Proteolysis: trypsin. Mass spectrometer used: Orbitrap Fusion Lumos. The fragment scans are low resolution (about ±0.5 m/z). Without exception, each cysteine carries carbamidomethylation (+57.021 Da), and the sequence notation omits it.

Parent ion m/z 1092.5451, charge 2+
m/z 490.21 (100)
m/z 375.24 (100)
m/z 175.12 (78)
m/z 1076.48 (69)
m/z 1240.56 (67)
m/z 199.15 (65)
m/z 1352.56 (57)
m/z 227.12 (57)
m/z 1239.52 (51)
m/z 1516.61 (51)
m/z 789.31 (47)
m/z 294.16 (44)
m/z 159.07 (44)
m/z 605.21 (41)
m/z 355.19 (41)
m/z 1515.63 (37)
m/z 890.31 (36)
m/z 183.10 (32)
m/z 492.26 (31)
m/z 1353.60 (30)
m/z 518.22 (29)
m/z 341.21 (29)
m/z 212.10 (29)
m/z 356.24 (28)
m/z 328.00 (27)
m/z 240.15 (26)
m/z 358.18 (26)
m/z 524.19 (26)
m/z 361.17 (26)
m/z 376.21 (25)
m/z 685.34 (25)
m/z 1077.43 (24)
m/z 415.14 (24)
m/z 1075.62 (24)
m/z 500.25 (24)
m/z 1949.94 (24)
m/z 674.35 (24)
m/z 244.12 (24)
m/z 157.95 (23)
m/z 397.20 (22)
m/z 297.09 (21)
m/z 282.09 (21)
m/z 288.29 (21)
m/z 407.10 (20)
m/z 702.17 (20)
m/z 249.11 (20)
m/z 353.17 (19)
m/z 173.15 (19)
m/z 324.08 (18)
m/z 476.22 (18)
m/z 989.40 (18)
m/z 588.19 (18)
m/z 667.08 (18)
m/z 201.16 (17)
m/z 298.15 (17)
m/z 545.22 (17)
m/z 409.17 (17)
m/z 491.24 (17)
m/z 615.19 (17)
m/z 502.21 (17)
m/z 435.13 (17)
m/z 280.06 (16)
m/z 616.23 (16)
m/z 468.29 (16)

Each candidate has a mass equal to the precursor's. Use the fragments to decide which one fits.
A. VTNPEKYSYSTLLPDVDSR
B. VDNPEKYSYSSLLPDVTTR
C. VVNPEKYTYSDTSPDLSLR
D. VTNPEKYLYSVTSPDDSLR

Answer: D

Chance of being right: 99%
Ions assigned:
mz,ion
157.95,y1-NH3
173.15,a2
175.12,y1
183.10,b2-H2O
201.16,b2
288.29,y2
297.09,b3-H2O
358.18,y3-NH3
375.24,y3
376.21,y3 iso1
490.21,y4
491.24,y4 iso1
524.19,b5-NH3
588.19,y5-NH3
605.21,y5
685.34,y6-NH3
702.17,y6
789.31,y7
890.31,y8
989.40,y9
1076.48,y10
1077.43,y10 iso1
1239.52,y11
1352.56,y12
1353.60,y12 iso1
1515.63,y13